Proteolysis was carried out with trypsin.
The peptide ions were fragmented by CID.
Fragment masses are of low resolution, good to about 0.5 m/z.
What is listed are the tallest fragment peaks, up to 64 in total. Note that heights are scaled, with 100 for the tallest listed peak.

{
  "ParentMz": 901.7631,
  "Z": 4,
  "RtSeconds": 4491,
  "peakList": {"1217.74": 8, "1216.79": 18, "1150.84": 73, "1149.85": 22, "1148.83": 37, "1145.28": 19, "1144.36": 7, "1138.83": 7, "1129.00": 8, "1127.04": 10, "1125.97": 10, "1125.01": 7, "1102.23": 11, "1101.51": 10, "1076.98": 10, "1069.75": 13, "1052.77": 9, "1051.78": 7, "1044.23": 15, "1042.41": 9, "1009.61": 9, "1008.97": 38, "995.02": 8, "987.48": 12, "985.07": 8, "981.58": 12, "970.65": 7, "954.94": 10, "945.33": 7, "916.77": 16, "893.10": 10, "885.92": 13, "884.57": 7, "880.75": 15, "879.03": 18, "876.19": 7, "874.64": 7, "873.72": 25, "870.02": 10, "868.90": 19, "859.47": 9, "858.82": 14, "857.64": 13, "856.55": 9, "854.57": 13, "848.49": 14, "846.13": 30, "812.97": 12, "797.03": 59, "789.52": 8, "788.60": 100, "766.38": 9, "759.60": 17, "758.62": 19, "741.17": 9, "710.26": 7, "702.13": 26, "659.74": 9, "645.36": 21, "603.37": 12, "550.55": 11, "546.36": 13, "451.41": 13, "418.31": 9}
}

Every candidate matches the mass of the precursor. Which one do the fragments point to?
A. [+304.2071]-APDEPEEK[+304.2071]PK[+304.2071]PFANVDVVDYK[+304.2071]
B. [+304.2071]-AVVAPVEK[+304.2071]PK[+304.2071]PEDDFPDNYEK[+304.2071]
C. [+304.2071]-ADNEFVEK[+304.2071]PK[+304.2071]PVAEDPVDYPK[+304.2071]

Candidate B: [+304.2071]-AVVAPVEK[+304.2071]PK[+304.2071]PEDDFPDNYEK[+304.2071]. Matching the b and y ions to the spectrum gives 8 for A, 21 for B and 3 for C.

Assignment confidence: 0.99
Annotation:
451.41,y1
702.13,b8^2
788.60,y10^2
797.03,b14^3
846.13,b15^3
857.64,y4
970.65,b7
987.48,y17^3
1008.97,b19^3
1044.23,y19^3 or y12-H2O^2
1051.78,y6-H2O
1069.75,y6
1216.79,y7
1217.74,y7+i